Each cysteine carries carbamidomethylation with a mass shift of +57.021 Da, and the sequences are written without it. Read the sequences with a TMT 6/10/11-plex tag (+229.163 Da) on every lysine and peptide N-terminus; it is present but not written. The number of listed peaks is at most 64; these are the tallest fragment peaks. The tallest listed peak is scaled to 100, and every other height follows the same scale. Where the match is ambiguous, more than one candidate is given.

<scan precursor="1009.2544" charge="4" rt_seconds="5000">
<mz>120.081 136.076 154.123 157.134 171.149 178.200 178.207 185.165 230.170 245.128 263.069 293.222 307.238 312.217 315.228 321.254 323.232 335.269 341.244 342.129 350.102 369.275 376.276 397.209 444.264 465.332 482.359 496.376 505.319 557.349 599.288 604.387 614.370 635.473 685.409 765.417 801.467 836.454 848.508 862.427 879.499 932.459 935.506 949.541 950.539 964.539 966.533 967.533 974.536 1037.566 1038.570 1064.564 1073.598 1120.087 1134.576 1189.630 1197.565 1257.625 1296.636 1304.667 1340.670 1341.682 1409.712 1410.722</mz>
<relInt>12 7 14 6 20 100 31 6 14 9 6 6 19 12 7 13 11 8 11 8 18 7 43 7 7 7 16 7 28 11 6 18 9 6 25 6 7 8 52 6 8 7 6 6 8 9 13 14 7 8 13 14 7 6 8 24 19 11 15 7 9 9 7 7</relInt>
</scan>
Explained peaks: 376.276 [y1 +K]; 505.319 [y2 +E]; 604.387 [y3 +V]; 848.508 [y5 +PF]; 1189.630 [y8 +PED]; 444.264 [b2 +DV]; 557.349 [b3 +L]; 614.370 [b4 +G]; 685.409 [b5 +A]; 935.506 [b7 +YS]; 1197.565 [b9 +M[+15.9949]D]; 1296.636 [b10 +V]; 1409.712 [b11 +I]; 1410.722 [y24-NH3++]; 342.129 [int(PED)]; 350.102 [int(SM[+15.9949]D)]; 120.081 [imm. F]; 136.076 [imm. Y]; 230.170 [tag ion]
Proposed peptide: DVLGAYSM[+15.9949]DVITSTSFGVNVDSLNNPEDPFVEK (probable)
PTMs: oxidation on M8 | Molecular formula: C172[13C]8H279N39[15N]2O61S | Theoretical neutral mass: 4032.9920 Da | Precursor mass error: -0.9 ppm | Backbone bonds with an ion: 13 of 32 | From protein: Cytochrome P450 3A11 (Cyp3a11, Q64459) | Protein positions: 174-206 | Species: Mus musculus | Order not shown by the fragments: D1-V2, Y6-S7, M8-D9, T12-N25, P26-D28, P29-F30

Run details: Sample origin: Mus musculus. Proteins were subjected to digestion with trypsin. Acquired on Orbitrap Fusion Lumos with HCD.